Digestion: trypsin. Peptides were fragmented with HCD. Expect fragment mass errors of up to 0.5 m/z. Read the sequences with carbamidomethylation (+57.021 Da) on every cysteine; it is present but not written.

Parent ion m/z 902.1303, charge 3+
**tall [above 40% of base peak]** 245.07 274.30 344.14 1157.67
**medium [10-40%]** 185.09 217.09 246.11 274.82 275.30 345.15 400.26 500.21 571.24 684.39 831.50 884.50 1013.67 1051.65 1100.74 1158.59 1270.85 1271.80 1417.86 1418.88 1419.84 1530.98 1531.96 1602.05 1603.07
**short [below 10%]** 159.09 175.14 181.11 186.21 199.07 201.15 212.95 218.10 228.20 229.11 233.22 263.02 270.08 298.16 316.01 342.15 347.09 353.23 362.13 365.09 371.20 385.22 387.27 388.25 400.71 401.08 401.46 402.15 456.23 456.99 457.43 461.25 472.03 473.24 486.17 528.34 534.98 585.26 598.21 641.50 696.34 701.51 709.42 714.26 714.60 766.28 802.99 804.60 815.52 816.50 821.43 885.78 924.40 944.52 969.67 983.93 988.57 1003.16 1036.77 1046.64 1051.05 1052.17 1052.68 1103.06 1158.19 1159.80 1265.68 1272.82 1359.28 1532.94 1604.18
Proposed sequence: DEVLFPSWEALFLGSEGWLKPGAR (99%)
Chemical formula: C128H186N30O35
Calculated monoisotopic mass: 2703.3697 Da
Cleavages seen: 17 of 23
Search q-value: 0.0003
Precursor neutral mass: 2703.369 Da
Order not fixed by the main ion series: D1-E2, S7-E9, G17-W18, P21-A23
Fragment matches: {"159.09": "imm(W)", "175.14": "y1", "217.09": "a2", "245.07": "b2", "344.14": "b3", "400.26": "y4", "457.43": "b4", "528.34": "y5", "641.50": "y6", "701.51": "b6", "802.99": "b14^2", "884.50": "y8", "1013.67": "y9", "1051.05": "y19^2", "1100.74": "y10", "1157.67": "y11", "1265.68": "b23^2", "1270.85": "y12", "1271.80": "y12+i", "1417.86": "y13", "1418.88": "y13+i", "1530.98": "y14", "1531.96": "y14+i", "1602.05": "y15", "1603.07": "y15+i"}